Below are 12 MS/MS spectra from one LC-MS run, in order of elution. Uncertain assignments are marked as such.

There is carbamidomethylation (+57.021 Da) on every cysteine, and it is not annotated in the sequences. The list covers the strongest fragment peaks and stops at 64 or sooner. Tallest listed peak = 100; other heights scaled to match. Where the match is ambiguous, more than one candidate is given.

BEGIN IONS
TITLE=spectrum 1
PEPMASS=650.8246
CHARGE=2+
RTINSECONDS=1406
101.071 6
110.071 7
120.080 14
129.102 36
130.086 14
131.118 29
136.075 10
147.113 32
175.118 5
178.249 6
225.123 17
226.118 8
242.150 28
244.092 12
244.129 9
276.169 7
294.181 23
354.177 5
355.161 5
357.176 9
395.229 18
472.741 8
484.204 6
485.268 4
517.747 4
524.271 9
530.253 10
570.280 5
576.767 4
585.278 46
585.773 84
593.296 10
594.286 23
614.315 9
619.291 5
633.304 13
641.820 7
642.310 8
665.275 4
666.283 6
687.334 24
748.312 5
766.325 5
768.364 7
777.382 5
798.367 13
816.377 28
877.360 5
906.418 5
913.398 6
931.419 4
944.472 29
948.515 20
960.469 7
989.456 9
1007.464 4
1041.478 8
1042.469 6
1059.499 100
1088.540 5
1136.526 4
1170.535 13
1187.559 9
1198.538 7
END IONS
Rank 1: IQDKEYETFK, secure
Fragment annotation: 101.071 = imm Q, 120.080 = imm F, 129.102 = y1-H2O, 130.086 = y1-NH3, 136.075 = imm Y, 147.113 = y1, 225.123 = b2-NH3, 242.150 = b2, 244.092 = int QD, 244.129 = int DK, 276.169 = y2-H2O, 294.181 = y2, 357.176 = b3, 395.229 = y3, 472.741 = y7++, 485.268 = b4, 524.271 = y4, 530.253 = y8++, 585.278 = y9-H2O++, 585.773 = y9-NH3++, 594.286 = y9++, 614.315 = b5, 641.820 = p-H2O++, 642.310 = p-NH3++, 687.334 = y5, 777.382 = b6, 798.367 = y6-H2O, 816.377 = y6, 906.418 = b7, 944.472 = y7, 989.456 = b8-H2O, 1007.464 = b8, 1042.469 = y8-NH3, 1059.499 = y8, 1136.526 = b9-H2O, 1170.535 = y9-NH3, 1187.559 = y9

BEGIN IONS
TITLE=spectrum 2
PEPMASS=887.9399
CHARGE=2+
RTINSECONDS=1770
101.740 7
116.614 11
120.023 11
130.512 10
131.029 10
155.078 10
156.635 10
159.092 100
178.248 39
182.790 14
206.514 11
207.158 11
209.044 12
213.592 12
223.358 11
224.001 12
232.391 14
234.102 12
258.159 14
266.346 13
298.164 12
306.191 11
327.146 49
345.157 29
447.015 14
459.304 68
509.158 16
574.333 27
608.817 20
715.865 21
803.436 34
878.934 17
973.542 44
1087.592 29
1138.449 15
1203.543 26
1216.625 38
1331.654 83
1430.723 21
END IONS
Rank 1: GTWIDENGVTQN[Deamidated]GVRK, probable
Fragment annotation: 159.092 = imm W, 327.146 = b3-H2O, 345.157 = b3, 459.304 = y4, 574.333 = y5, 715.865 = y13++, 803.436 = y7, 878.934 = p-H2O++, 1430.723 = y13

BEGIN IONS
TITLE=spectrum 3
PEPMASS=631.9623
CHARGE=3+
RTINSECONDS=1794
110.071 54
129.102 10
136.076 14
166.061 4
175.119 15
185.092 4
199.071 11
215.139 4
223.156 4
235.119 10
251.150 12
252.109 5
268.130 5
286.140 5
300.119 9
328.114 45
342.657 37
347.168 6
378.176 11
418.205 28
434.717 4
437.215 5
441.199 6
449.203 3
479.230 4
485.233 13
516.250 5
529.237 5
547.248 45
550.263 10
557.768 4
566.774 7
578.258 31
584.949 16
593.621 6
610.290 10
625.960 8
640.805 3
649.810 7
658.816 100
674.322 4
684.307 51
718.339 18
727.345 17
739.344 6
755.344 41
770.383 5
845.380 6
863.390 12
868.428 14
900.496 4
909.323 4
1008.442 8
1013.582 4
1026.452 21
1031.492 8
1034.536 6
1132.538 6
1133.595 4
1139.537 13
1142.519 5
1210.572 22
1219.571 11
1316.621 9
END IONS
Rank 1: [Delta:H(2)C(2)]-DGELHPSTYLAHEAGDR, uncertain; [Delta:H(2)C(2)]-DGELHPSTYIAHEAGDR, uncertain
Fragment annotation for the leading candidate: 110.071 = imm H, 136.076 = imm Y, 175.119 = y1, 185.092 = int PS, 199.071 = b2, 223.156 = int LH-CO, 235.119 = int HP, 251.150 = int LH, 268.130 = int PST-H2O, 286.140 = int PST, 300.119 = a3, 328.114 = b3, 342.657 = y6++, 347.168 = y3, 378.176 = y7++, 418.205 = y4, 434.717 = y8++, 437.215 = int GELH, 441.199 = b4, 449.203 = int PSTY, 516.250 = y9++, 529.237 = y5-H2O, 547.248 = y5, 550.263 = a5, 557.768 = y10-H2O++, 566.774 = y10++, 578.258 = b5, 584.949 = y16+++, 610.290 = y11++, 625.960 = p-H2O+++, 649.810 = y12-H2O++, 658.816 = y12++, 674.322 = b12++, 684.307 = y6, 718.339 = y13-H2O++, 727.345 = y13++, 755.344 = y7, 845.380 = b8-H2O, 863.390 = b8, 868.428 = y8, 1008.442 = b9-H2O, 1026.452 = b9, 1031.492 = y9, 1132.538 = y10, 1139.537 = b10, 1210.572 = b11, 1219.571 = y11, 1316.621 = y12

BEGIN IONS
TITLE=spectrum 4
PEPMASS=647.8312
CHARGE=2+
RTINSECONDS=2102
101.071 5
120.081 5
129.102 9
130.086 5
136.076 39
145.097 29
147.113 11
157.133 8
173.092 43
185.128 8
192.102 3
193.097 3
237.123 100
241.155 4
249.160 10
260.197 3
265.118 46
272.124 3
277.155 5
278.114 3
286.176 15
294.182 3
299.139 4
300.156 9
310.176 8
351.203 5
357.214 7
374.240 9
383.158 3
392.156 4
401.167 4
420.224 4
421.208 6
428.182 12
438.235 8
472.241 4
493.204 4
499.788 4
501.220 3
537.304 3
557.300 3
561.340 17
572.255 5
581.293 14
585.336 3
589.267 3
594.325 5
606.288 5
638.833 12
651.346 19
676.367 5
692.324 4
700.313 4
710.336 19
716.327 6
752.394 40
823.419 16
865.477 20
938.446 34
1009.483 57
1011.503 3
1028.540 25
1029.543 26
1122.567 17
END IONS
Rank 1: TAIADIEE[Methyl]QYK, probable
Fragment annotation: 101.071 = imm Q, 129.102 = y1-H2O, 130.086 = y1-NH3, 136.076 = imm Y, 145.097 = a2, 147.113 = y1, 157.133 = int AI-CO, 173.092 = b2, 185.128 = int AI, 272.124 = int E[Methyl]Q, 286.176 = b3, 300.156 = int IAD, 310.176 = y2, 357.214 = b4, 383.158 = int EE[Methyl]Q-H2O, 401.167 = int EE[Methyl]Q, 420.224 = y3-H2O, 421.208 = y3-NH3, 438.235 = y3, 472.241 = b5, 501.220 = int DIEE[Methyl], 581.293 = y4, 692.324 = y5-H2O, 710.336 = y5, 823.419 = y6, 938.446 = y7, 1009.483 = y8, 1122.567 = y9

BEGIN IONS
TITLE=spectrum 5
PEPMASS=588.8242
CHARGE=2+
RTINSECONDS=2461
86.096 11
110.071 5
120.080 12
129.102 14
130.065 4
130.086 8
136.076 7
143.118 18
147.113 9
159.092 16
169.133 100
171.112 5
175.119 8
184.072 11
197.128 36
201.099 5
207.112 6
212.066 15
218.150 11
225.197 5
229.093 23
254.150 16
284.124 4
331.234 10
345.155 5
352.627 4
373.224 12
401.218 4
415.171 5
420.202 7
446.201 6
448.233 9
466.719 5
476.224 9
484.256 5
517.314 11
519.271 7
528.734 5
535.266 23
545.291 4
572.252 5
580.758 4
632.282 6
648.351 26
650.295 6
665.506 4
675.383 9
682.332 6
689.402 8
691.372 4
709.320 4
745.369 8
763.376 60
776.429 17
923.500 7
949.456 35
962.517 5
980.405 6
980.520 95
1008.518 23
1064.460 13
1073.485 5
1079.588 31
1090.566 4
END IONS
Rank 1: PVGFTSAWLAK, secure
Fragment annotation: 86.096 = imm L/I, 120.080 = imm F, 129.102 = y1-H2O, 130.086 = y1-NH3, 147.113 = y1, 159.092 = imm W, 169.133 = a2, 197.128 = b2, 218.150 = y2, 254.150 = b3, 331.234 = y3, 345.155 = int SAW, 373.224 = a4, 401.218 = b4, 446.201 = int TSAW, 484.256 = b5-H2O, 517.314 = y4, 675.383 = y6, 776.429 = y7, 923.500 = y8, 962.517 = y9-H2O, 980.520 = y9, 1079.588 = y10

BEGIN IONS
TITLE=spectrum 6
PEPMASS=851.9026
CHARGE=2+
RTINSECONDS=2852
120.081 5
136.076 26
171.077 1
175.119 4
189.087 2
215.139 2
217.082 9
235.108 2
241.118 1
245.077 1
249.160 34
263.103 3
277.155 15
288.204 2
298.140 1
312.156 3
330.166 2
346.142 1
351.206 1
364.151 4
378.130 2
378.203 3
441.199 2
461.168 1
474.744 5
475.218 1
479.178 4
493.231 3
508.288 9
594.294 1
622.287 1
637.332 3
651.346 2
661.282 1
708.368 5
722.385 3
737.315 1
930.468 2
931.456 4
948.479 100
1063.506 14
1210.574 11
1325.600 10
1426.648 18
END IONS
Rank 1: YLTDFDPE[Methyl]AEGYLR, uncertain; YLTDFDPEAE[Methyl]GYLR, outside chance
Fragment annotation for the leading candidate: 120.081 = imm F, 136.076 = imm Y, 175.119 = y1, 189.087 = int TD-CO, 215.139 = int LT, 217.082 = int TD, 235.108 = int DF-CO, 241.118 = int PE[Methyl], 249.160 = a2, 263.103 = int DF, 277.155 = b2, 288.204 = y2, 312.156 = int PE[Methyl]A, 330.166 = int LTD, 346.142 = int TDF-H2O, 364.151 = int TDF, 378.130 = int DFD, 378.203 = b3, 441.199 = int PE[Methyl]AE, 474.744 = y8++, 475.218 = b4-H2O, 479.178 = int TDFD, 493.231 = b4, 508.288 = y4, 622.287 = b5-H2O, 637.332 = y5, 661.282 = int PE[Methyl]AEGY, 708.368 = y6, 737.315 = b6-H2O, 930.468 = y8-H2O, 931.456 = y8-NH3, 948.479 = y8, 1063.506 = y9, 1210.574 = y10, 1325.600 = y11, 1426.648 = y12

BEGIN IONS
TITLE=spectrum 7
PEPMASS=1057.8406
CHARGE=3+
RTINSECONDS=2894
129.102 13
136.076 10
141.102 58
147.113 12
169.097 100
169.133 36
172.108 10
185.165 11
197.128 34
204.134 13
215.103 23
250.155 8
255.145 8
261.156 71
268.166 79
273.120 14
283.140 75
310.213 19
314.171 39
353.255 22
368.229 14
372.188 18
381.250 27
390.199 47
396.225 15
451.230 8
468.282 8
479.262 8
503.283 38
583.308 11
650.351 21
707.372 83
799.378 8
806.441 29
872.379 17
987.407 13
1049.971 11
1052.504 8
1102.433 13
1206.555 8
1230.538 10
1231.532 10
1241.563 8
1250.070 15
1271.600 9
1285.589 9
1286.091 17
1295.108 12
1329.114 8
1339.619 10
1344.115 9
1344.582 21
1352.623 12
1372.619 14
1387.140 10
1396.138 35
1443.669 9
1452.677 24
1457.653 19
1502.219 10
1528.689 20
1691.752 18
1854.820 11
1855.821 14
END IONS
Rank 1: VDVISSASGGSITAAYYALNKDDYEEFER via the M+1 peak, probable
Fragment annotation: 136.076 = imm Y, 215.103 = b2, 273.120 = int ASGG, 314.171 = b3, 451.230 = y3, 583.308 = b6-H2O, 872.379 = y6, 987.407 = y7, 1102.433 = y8, 1206.555 = y21++, 1230.538 = y9, 1231.532 = y9 isotope, 1241.563 = y22-NH3++, 1250.070 = y22++, 1285.589 = y23++, 1286.091 = y23++ isotope, 1329.114 = y24++, 1344.582 = y10, 1372.619 = y25++, 1457.653 = y11, 1528.689 = y12, 1691.752 = y13, 1854.820 = y14, 1855.821 = y14 isotope

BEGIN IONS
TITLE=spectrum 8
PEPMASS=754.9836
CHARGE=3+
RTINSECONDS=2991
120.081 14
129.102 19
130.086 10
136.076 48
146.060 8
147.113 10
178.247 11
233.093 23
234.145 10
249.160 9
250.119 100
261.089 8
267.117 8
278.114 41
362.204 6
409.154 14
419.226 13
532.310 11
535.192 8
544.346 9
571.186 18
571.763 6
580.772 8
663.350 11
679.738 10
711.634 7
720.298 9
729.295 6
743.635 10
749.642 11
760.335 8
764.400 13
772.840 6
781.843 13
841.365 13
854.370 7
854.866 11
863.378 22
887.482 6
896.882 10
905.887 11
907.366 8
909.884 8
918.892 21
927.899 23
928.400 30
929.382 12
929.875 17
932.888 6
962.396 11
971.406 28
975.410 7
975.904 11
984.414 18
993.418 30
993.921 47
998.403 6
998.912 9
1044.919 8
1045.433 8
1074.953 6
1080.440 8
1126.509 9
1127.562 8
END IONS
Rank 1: NYMEYTWDGSTLTMLGAGSK + a calcium ion in place of two protons (+37.947 Da) (site open), probable
Fragment annotation: 129.102 = y1-H2O, 130.086 = y1-NH3, 136.076 = imm Y, 147.113 = y1, 234.145 = y2, 250.119 = a2, 261.089 = b2-NH3, 278.114 = b2, 362.204 = y4, 409.154 = b3, 419.226 = y5, 532.310 = y6, 663.350 = y7, 764.400 = y8, 772.840 = y15-H2O++, 781.843 = y15++, 854.370 = y16-H2O++, 854.866 = y16-NH3++, 863.378 = y16++, 918.892 = y17-H2O++, 927.899 = y17++, 928.400 = y17++ isotope, 984.414 = y18-H2O++, 993.418 = y18++, 993.921 = y18++ isotope, 1074.953 = y19++

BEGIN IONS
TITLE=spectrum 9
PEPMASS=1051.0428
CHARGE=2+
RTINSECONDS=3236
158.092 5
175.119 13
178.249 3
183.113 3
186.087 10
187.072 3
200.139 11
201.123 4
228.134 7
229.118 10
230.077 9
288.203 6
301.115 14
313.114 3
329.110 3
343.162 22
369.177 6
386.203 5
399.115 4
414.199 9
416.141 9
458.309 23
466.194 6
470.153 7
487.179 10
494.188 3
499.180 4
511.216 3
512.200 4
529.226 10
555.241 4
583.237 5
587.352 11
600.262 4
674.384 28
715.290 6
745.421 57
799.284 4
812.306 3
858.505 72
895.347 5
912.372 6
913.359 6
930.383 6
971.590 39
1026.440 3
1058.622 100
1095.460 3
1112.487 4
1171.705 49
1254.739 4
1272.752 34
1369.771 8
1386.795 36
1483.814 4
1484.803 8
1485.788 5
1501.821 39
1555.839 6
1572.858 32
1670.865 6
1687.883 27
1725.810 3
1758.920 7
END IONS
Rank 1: no reliable match

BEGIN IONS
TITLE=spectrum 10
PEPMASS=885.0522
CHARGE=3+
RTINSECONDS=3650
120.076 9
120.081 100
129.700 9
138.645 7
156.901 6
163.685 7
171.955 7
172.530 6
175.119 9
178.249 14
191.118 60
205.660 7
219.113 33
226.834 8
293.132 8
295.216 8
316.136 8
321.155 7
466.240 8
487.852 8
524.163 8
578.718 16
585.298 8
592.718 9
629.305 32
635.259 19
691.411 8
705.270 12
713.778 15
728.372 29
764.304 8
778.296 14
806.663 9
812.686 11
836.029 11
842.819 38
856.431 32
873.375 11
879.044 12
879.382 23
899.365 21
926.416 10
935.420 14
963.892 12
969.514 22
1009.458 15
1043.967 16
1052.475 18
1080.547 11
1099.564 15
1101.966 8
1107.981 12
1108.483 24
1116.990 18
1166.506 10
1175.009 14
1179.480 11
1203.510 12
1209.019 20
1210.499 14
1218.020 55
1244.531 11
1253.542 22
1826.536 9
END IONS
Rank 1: FASDESFSQFIEEELQVYQYR + a calcium ion in place of two protons (+37.947 Da) (site open), probable
Fragment annotation: 120.081 = imm F, 175.119 = y1, 191.118 = a2, 219.113 = b2, 321.155 = y2-NH3, 466.240 = y3, 629.305 = y4, 728.372 = y5, 836.029 = y20+++, 856.431 = y6, 879.044 = p-H2O+++, 879.382 = p-NH3+++, 926.416 = y14-H2O++, 935.420 = y14++, 969.514 = y7, 1052.475 = y16++, 1080.547 = y8-H2O, 1107.981 = y17-H2O++, 1108.483 = y17-NH3++, 1116.990 = y17++, 1209.019 = y19-H2O++, 1218.020 = y19++, 1244.531 = y20-H2O++, 1253.542 = y20++

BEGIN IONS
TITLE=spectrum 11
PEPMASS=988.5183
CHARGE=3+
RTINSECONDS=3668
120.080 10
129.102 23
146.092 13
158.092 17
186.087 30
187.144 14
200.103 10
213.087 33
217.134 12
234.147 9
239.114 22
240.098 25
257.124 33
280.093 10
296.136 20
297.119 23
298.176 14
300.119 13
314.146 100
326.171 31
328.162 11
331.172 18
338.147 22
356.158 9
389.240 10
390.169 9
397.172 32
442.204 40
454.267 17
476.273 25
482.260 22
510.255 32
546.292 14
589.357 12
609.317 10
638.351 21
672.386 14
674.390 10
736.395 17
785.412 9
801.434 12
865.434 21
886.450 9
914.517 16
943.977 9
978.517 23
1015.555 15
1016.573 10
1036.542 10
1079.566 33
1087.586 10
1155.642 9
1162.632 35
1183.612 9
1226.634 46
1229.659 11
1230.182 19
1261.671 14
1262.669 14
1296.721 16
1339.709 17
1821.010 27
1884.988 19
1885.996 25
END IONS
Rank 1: NAQQPSPDIKPFSTLIFTIEM[Oxidation]LSIEK, secure
Fragment annotation: 120.080 = imm F, 129.102 = y1-H2O, 158.092 = a2, 186.087 = b2, 296.136 = b3-H2O, 297.119 = b3-NH3, 300.119 = int SPD, 314.146 = b3, 326.171 = int PDI, 328.162 = int AQQ, 389.240 = y3, 390.169 = int IEM[Oxidation], 397.172 = int PSPD, 442.204 = b4, 454.267 = int PDIK, 476.273 = y4, 510.255 = int PSPDI, 546.292 = int PFSTL, 589.357 = y5, 638.351 = int PSPDIK, 736.395 = y6, 801.434 = y7-CH4SO, 865.434 = y7, 914.517 = y8-CH4SO, 978.517 = y8, 1162.632 = y10-CH4SO, 1226.634 = y10, 1261.671 = y22++, 1339.709 = y11, 1821.010 = y16-CH4SO, 1884.988 = b17, 1885.996 = b17 isotope

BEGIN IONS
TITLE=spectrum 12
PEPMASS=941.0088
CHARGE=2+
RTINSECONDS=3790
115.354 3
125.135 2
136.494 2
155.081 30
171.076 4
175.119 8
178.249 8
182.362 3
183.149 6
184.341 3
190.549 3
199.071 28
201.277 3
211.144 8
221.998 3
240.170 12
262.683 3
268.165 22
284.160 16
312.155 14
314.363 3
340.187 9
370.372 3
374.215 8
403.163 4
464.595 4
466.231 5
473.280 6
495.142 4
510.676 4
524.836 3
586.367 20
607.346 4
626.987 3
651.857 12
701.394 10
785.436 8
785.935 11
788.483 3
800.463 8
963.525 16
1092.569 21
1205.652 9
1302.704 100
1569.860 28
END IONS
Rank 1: [Delta:H(2)C(2)]-DGIPGLPLEYVDIVAQR, probable
Fragment annotation: 155.081 = int PG, 171.076 = a2, 175.119 = y1, 183.149 = int IP-CO, 199.071 = b2, 211.144 = int IP, 268.165 = int GIP, 284.160 = a3, 312.155 = b3, 340.187 = int PLE, 374.215 = y3, 466.231 = b5, 473.280 = y4, 586.367 = y5, 607.346 = int PGLPLE, 651.857 = y11++, 701.394 = y6, 785.436 = y14++, 785.935 = y14++ isotope, 800.463 = y7, 963.525 = y8, 1092.569 = y9, 1205.652 = y10, 1302.704 = y11, 1569.860 = y14

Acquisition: The biological source of the sample is Prevotella intermedia ATCC 25611 = DSM 20706. Sample conditions: strain: ATCC 25611. Digested with trypsin. Spectrometer: Orbitrap Fusion Lumos.